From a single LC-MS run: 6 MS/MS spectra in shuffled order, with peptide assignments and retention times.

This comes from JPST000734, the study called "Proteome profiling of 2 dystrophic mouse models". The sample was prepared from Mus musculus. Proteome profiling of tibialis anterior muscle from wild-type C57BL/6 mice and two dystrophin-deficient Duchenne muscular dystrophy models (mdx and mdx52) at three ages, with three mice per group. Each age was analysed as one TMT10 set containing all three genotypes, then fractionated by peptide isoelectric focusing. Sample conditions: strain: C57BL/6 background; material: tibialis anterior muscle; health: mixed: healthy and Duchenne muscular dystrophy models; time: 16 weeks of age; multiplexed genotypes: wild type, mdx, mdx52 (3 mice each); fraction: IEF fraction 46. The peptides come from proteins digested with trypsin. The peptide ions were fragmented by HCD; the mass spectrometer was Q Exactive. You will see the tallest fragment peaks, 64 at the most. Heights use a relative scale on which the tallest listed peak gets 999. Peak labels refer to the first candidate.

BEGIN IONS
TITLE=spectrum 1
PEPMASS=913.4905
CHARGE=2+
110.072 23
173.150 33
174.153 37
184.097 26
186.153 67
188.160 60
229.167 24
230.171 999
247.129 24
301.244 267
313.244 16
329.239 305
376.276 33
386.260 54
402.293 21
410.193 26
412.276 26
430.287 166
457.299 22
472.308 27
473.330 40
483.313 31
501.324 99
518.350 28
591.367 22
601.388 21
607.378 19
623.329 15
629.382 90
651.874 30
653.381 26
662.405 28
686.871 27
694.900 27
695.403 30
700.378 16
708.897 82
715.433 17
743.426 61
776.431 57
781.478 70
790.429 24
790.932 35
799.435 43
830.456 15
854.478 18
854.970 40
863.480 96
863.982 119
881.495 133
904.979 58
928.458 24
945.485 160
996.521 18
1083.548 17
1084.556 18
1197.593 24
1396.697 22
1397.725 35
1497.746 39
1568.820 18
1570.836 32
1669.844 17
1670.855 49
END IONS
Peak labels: 230.17 [whole tag], 329.24 [b(1)], 301.24 [a(1)], 430.29 [b(2)], 945.49 [b(7)], 881.50 [y(4)], 501.32 [b(3)], 863.48 [y(4)-H2O], 629.38 [b(4)], 743.43 [b(5)], 904.98 [prec-NH3^2+], 473.33 [a(3)], 1497.75 [y(10)], 376.28 [y(1)], 483.31 [b(3)-H2O], 412.28 [b(2)-H2O], 653.38 [y(3)], 928.46 [b(7)-NH3], 1197.59 [y(7)], 1396.70 [y(9)], 601.39 [a(4)], 402.29 [a(2)], 996.52 [y(5)], 1084.56 [y(6) isotope], 1083.55 [y(6)], 715.43 [a(5)], 830.46 [b(6)]
Candidates, best first:
#1 (+229.16)-VTAQNSDK(+100.02)NYK(+229.16)	90%
tR = 29.9 min

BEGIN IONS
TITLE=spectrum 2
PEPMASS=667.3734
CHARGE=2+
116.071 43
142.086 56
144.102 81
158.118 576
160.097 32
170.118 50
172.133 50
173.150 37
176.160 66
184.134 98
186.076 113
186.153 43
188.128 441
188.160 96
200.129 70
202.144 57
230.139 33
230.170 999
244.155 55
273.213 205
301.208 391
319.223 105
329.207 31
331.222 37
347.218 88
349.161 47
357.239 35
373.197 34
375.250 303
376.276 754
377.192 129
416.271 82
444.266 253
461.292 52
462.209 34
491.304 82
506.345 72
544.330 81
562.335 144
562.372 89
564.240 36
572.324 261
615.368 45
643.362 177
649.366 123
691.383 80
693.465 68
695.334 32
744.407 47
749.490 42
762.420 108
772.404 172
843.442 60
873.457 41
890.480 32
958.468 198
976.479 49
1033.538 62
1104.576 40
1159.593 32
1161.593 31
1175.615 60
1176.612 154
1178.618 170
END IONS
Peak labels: 230.17 [whole tag], 376.28 [y(1)], 301.21 [b(1)], 572.32 [b(3)], 444.27 [b(2)], 273.21 [a(1)], 958.47 [b(7)], 643.36 [b(4)], 772.40 [b(5)], 562.34 [y(3)], 762.42 [y(5)], 491.30 [y(2)], 416.27 [a(2)], 544.33 [a(3)], 691.38 [y(4)], 1033.54 [y(7)], 843.44 [b(6)], 744.41 [y(5)-H2O], 615.37 [a(4)], 873.46 [y(6)-NH3], 373.20 [y(5)-NH3^2+], 890.48 [y(6)]
Candidates, best first:
#1 (+229.16)-AE(+14.02)QAEADK(+229.16)	90%
tR = 23.0 min

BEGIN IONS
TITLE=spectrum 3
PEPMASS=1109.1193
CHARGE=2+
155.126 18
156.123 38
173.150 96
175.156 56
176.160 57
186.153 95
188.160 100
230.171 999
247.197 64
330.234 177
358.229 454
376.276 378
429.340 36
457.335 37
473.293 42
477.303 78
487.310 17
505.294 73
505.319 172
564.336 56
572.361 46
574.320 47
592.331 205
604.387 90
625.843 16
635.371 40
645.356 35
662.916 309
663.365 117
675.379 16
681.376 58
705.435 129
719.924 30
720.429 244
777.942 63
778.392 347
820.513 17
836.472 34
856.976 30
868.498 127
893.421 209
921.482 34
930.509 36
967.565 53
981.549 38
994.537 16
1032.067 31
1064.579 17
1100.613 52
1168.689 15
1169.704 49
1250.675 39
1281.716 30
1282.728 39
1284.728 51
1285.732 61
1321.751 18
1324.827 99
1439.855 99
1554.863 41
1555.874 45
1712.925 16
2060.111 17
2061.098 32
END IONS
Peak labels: 230.17 [whole tag], 358.23 [b(1)], 376.28 [y(1)], 778.39 [b(5)], 662.92 [y(7)^2+], 720.43 [y(8)^2+], 893.42 [b(6)], 592.33 [b(3)], 330.23 [a(1)], 505.32 [y(2)], 705.44 [y(4)], 868.50 [y(5)], 663.37 [b(4)], 1439.86 [y(8)], 1324.83 [y(7)], 604.39 [y(3)], 477.30 [a(2)], 505.29 [b(2)], 777.94 [y(9)^2+], 564.34 [a(3)], 967.57 [y(6)], 1100.61 [prec-NH3^2+], 574.32 [b(3)-H2O], 572.36 [internal-DK(+229.16)V], 1555.87 [y(9) isotope], 473.29 [internal-DK(+229.16)], 1554.86 [y(9)], 635.37 [a(4)], 1250.68 [b(7)], 457.34 [internal-K(+229.16)V], 930.51 [y(12)^2+], 429.34 [internal-K(+229.16)V-CO], 645.36 [b(4)-H2O], 921.48 [b(12)^2+], 856.98 [b(11)^2+], 487.31 [y(2)-H2O], 625.84 [b(7)^2+], 1712.93 [b(11)], 675.38 [b(8)^2+]
Candidates, best first:
#1 (+229.16)-QFSAN(+0.98)DK(+229.16)VYTVEK(+229.16)	99%
tR = 41.4 min

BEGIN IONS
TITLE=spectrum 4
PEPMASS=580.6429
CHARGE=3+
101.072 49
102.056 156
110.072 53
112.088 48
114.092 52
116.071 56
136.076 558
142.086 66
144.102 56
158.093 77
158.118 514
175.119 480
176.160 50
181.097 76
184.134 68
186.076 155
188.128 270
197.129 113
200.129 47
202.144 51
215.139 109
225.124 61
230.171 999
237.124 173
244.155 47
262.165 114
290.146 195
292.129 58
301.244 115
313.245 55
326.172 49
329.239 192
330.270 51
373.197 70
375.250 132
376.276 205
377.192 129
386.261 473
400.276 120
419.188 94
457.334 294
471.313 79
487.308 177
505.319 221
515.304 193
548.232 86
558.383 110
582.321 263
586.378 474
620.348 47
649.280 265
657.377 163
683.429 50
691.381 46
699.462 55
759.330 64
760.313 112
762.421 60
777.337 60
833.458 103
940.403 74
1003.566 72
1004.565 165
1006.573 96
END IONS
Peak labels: 230.17 [whole tag], 136.08 [Y immonium], 175.12 [y(1)], 586.38 [b(3)], 457.33 [b(2)], 649.28 [y(5)], 290.15 [y(2)], 102.06 [E immonium], 760.31 [y(6)-NH3], 558.38 [a(3)], 419.19 [y(3)], 548.23 [y(4)], 158.09 [y(1)-NH3], 940.40 [y(7)], 759.33 [y(6)-H2O], 777.34 [y(6)], 699.46 [b(4)], 101.07 [Q immonium], 112.09 [R-NH3 immonium]
Candidates, best first:
#1 VK(+229.16)ELTYQTEEDR	90%
tR = 24.2 min

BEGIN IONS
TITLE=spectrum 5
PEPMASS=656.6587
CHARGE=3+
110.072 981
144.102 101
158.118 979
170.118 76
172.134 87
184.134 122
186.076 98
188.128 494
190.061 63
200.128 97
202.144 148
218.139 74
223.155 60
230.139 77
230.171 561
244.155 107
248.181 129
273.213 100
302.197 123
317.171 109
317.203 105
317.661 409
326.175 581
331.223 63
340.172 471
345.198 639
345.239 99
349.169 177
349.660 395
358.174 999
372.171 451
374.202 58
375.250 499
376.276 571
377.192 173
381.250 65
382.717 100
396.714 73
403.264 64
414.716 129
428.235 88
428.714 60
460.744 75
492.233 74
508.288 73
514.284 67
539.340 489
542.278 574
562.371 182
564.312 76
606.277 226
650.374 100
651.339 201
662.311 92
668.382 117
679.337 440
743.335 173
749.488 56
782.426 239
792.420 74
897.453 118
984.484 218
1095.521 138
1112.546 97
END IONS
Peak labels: 110.07 [H immonium], 345.20 [b(1)], 542.28 [b(3)-CH4SO], 376.28 [y(1)], 230.17 [whole tag], 539.34 [y(2)], 372.17 [b(4)^2+], 679.34 [b(4)-CH4SO], 782.43 [y(4)], 606.28 [b(3)], 984.48 [b(6)], 743.34 [b(4)], 1095.52 [y(7)-NH3], 897.45 [y(5)], 668.38 [y(3)], 317.20 [a(1)], 650.37 [y(3)-H2O], 1112.55 [y(7)], 428.24 [b(2)-CH4SO], 792.42 [b(5)-CH4SO], 492.23 [b(2)], 428.71 [b(5)^2+]
Candidates, best first:
#1 (+229.16)-N(+0.98)M(+15.99)NHIQSDNEYK(+229.16)	99%
tR = 24.5 min

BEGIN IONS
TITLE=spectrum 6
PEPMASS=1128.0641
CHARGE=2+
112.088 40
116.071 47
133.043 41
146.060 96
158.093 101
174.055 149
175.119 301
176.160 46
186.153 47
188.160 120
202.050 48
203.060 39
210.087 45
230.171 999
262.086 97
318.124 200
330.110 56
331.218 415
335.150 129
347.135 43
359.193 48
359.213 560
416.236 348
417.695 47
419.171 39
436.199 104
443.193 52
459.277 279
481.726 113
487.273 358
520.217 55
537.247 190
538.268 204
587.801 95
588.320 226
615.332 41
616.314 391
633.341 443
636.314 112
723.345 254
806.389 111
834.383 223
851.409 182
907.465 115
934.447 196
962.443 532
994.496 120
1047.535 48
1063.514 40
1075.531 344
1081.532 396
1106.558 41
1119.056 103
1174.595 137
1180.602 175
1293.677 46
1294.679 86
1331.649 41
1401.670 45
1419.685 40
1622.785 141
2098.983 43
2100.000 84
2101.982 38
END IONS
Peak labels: 230.17 [whole tag], 359.21 [b(1)], 962.44 [b(6)], 331.22 [a(1)], 1081.53 [y(10)], 616.31 [b(4)], 487.27 [b(3)], 416.24 [b(2)], 1075.53 [b(7)], 175.12 [y(1)], 459.28 [a(3)], 723.35 [y(6)], 588.32 [a(4)], 834.38 [b(5)], 318.12 [y(2)-NH3], 934.45 [a(6)], 537.25 [y(4)], 1180.60 [y(11)], 1622.79 [y(14)-NH3], 1174.60 [b(8)], 335.15 [y(2)], 994.50 [y(9)], 907.47 [y(8)], 636.31 [y(5)], 806.39 [a(5)], 436.20 [y(3)], 1119.06 [prec-H2O^2+], 158.09 [y(1)-NH3], 262.09 [internal-TC(+57.02)], 520.22 [y(4)-NH3], 1047.54 [a(7)], 359.19 [internal-SSAI], 1293.68 [y(12)], 347.14 [internal-W(+31.99)Q], 133.04 [C(cam) immonium], 112.09 [R-NH3 immonium], 1419.69 [b(11)], 1063.51 [y(10)-H2O], 419.17 [y(3)-NH3]
Candidates, best first:
#1 (+229.16)-EGAEW(+31.99)QLVSSAISVTTC(+57.02)R	90%
tR = 55.5 min